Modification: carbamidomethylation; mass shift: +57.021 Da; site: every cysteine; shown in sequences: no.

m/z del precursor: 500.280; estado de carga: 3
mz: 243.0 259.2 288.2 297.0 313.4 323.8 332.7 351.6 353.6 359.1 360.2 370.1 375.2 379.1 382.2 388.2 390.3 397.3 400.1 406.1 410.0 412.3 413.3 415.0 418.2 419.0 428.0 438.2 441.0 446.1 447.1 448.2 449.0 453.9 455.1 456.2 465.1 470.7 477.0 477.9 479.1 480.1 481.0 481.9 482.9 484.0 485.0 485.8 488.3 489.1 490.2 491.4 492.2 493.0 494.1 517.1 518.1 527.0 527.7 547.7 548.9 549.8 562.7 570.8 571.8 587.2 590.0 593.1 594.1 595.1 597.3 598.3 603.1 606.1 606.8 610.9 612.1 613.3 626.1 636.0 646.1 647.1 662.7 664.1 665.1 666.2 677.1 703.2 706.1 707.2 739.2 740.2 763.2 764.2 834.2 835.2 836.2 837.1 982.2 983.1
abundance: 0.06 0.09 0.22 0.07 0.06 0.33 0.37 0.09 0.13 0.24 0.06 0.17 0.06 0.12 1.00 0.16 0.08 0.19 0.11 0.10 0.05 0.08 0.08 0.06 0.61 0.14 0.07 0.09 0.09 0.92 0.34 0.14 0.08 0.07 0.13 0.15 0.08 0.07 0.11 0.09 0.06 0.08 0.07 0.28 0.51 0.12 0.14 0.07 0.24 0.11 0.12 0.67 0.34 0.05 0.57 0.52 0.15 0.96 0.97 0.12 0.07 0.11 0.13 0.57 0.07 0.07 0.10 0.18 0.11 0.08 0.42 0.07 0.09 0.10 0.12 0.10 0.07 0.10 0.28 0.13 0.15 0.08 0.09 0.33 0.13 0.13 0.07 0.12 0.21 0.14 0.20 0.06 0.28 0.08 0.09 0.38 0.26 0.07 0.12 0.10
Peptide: IPEGPVLEFASALR
Conf.: almost certain, 99%
Runners-up: nothing close
PTMs: none
Explained intensity: 42%
Bonds covered: 8 of 13
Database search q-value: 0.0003
Fragment annotation:
288.2,y(2)
332.7,y(6)++
353.6,b(7)++
359.1,y(3)
360.2,y(3) isotope
379.1,b(4)-H2O
418.2,b(8)++
428.0,y(4)-H2O
446.1,y(4)
447.1,y(4) isotope
453.9,y(8)++
491.4,b(9)++
517.1,y(5)
518.1,y(5) isotope
527.7,b(10)++
570.8,b(11)++
593.1,b(6)
597.3,b(12)-H2O++
662.7,b(13)++
664.1,y(6)
665.1,y(6) isotope
706.1,b(7)
835.2,b(8)
836.2,b(8) isotope
982.2,b(9)

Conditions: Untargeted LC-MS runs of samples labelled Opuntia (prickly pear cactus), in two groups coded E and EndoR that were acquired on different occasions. Proteolysis was carried out with trypsin. Fragmentation: CID. Fragments were measured at unit resolution, so match them within 0.5 m/z.